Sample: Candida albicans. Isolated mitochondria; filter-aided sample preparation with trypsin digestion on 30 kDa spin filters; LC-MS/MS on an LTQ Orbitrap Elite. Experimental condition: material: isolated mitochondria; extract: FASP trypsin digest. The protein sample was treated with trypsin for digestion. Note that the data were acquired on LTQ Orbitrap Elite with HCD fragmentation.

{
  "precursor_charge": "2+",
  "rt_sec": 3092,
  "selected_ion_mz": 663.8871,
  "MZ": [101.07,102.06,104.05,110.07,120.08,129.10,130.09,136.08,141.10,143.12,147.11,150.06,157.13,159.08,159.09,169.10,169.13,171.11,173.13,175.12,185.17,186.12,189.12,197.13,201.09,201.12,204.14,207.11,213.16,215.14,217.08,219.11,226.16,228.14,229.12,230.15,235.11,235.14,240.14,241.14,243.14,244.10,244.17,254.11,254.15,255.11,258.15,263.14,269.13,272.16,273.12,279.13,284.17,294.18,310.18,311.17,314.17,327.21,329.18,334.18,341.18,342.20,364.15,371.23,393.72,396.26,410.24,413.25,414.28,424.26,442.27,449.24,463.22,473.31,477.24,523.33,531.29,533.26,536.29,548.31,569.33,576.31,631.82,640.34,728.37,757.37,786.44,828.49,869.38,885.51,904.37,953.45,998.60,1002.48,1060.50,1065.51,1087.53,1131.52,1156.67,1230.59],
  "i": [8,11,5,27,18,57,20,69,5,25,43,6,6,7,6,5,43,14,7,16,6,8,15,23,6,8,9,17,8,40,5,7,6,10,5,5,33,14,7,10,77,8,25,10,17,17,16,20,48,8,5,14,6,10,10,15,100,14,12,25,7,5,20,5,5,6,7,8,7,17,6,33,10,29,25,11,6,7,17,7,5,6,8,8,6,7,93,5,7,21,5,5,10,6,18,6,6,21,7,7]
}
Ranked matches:
  GLGTLVPSEPTKK (99%)
Mods: none | Molecular formula: C59H103N15O19 | Species: Candida albicans
Peak identities: 147.11 -> y1 | 473.31 -> y4 | 786.44 -> y7 | 393.72 -> y7++ | 885.51 -> y8 | 998.60 -> y9 | 1156.67 -> y11 | 171.11 -> b2 | 228.14 -> b3 | 329.18 -> b4 | 442.27 -> b5 | 129.10 -> y1-H2O | 130.09 -> y1-NH3 | 311.17 -> b4-H2O | 424.26 -> b5-H2O | 523.33 -> b6-H2O | 143.12 -> a2 | 414.28 -> a5 | 254.15 -> int LGT-H2O | 272.16 -> int LGT | 327.21 -> int PTK | 371.23 -> int GTLV | 640.34 -> int PSEPTK | 102.06 -> immonium E